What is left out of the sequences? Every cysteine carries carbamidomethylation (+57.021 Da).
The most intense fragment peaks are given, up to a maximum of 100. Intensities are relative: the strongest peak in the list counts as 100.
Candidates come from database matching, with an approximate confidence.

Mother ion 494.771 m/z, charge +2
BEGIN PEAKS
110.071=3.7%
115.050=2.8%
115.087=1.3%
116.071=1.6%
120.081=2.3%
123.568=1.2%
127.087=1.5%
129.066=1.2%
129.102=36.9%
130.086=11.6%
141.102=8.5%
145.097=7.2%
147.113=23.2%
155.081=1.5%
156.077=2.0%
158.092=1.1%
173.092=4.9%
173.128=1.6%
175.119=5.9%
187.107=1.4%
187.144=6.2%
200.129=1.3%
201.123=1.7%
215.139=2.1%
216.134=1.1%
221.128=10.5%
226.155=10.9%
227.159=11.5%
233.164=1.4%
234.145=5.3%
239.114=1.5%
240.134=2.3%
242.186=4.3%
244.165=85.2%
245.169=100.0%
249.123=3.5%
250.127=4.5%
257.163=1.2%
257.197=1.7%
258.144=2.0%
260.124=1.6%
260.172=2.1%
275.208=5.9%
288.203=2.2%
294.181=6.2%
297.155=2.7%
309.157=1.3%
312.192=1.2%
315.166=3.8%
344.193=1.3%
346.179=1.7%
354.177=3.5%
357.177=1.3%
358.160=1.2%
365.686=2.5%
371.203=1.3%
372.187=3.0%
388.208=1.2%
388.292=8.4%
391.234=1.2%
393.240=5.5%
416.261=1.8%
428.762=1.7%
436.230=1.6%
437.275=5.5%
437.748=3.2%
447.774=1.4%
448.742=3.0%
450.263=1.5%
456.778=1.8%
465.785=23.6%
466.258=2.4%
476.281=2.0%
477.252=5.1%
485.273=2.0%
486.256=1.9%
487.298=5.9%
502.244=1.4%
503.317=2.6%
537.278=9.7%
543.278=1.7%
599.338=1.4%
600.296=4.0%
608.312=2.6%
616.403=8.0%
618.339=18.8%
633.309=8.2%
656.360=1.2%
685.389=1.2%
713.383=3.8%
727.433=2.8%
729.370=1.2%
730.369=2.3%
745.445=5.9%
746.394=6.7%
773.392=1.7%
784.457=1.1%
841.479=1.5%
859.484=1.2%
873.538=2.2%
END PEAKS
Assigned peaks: 175.119 y1; 288.203 y2; 416.261 y3; 487.298 y4; 618.339 y5; 746.394 y6; 371.203 b2; 502.244 b3; 158.092 y1-NH3; 729.370 y6-NH3; 354.177 b2-NH3; 486.256 precursor-NH3++
Peptide call: K[GG]QMAQIR
Estimated confidence: 90%
Modifications: a diglycine remnant of ubiquitin on K1
Taxon: Phaffia rhodozyma
Precursor neutral mass: 987.527 Da
Order taken from the database: none

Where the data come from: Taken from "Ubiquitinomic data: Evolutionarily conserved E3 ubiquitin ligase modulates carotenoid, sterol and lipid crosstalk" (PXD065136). The biological source of the sample is Phaffia rhodozyma. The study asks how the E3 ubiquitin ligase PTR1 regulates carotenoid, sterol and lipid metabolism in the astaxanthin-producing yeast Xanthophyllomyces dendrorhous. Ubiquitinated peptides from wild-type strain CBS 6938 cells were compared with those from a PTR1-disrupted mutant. Experimental condition: strain: CBS 6938; material: cells; time: 12 h culture; extract: K-ε-GG ubiquitin remnant peptide enrichment. Proteins were subjected to digestion with trypsin. Instrument and fragmentation method: Q Exactive HF-X, HCD.